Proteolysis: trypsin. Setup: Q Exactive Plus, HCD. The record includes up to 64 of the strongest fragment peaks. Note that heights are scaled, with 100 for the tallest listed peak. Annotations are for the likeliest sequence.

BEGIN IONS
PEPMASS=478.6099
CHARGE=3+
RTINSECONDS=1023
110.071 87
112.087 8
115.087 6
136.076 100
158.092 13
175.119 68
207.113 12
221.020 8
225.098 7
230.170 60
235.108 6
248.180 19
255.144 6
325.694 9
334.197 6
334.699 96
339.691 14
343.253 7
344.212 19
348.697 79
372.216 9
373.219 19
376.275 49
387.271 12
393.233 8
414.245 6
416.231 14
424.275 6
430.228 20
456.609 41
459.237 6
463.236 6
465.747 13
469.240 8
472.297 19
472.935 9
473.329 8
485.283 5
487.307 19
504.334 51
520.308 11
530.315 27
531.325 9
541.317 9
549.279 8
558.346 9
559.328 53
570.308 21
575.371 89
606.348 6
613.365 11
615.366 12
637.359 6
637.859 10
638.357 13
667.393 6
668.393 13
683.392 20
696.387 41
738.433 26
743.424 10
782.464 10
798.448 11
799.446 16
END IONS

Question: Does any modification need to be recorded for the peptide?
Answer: Yes. To be listed: a TMT 6/10/11-plex tag on the N-terminus and a TMT 6/10/11-plex tag on K8.

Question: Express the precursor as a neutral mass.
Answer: With 1.00728 as the proton mass, (m/z − 1.00728) × 3 = 1432.808 Da.

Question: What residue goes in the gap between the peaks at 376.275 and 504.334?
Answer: The separation is 128.059, consistent with glutamine (Q) at residue mass 128.059.

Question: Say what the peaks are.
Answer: y1 +K[+229.1629] = 376.275, y2 +Q = 504.334, y3 +A = 575.371, y4 +Y = 738.433, b1 +[+229.1629]-L = 343.253, b2 +E = 472.297, b3 +S = 559.328, b4 +H = 696.387, b4^2+ = 348.697, b5^2+ +Y = 430.228, b6^2+ +A = 465.747, y2-NH3 = 487.307, y3-NH3 = 558.346, b3-H2O = 541.317, b4-H2O^2+ = 339.691, a4 = 668.393, prec-NH3^3+ = 472.935, YA-CO internal = 207.113, SH internal = 225.098, YA internal = 235.108, imm. H = 110.071, imm. Y = 136.076, tag ion = 230.170

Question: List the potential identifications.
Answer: [+229.1629]-LESHYAQK[+229.1629]
Certainty: 0.99

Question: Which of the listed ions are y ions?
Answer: y1, y2, y3 and y4.